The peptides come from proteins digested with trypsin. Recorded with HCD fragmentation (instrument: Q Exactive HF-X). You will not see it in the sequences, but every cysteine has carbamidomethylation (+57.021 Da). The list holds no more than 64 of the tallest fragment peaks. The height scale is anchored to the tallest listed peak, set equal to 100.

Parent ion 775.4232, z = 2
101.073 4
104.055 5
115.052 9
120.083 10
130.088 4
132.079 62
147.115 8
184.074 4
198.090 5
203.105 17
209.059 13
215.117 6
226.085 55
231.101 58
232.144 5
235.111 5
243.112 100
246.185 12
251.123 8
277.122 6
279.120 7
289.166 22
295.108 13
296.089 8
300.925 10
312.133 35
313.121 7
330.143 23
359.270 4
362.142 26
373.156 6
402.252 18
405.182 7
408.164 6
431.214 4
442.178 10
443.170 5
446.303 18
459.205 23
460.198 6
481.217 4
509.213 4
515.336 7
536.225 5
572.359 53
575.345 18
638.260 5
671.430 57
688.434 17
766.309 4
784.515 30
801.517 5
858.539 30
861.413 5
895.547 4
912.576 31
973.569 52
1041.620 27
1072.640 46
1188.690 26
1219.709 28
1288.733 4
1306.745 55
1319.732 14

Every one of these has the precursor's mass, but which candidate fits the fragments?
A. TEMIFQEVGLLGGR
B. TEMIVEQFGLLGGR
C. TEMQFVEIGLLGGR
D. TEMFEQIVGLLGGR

Final answer: D, TEMFEQIVGLLGGR. b and y ions matched in the spectrum: 10 for A, 9 for B, 9 for C and 15 for D.

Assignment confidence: 90%
Annotated peaks: 231.101 -> b2 | 671.430 -> y7 | 572.359 -> y6 | 912.576 -> y9 | 784.515 -> y8 | 1041.620 -> y10 | 1188.690 -> y11 | 362.142 -> b3 | 289.166 -> y3 | 402.252 -> y4 | 203.105 -> a2 | 1319.732 -> y12 | 120.083 -> imm. F | 405.182 -> internal FEQ | 515.336 -> y5 | 408.164 -> internal EMF | 215.117 -> y2-NH3 | 638.260 -> b5 | 536.225 -> internal MFEQ | 104.055 -> imm. M | 232.144 -> y2 | 481.217 -> a4 | 895.547 -> y9-NH3 | 509.213 -> b4 | 101.073 -> imm. Q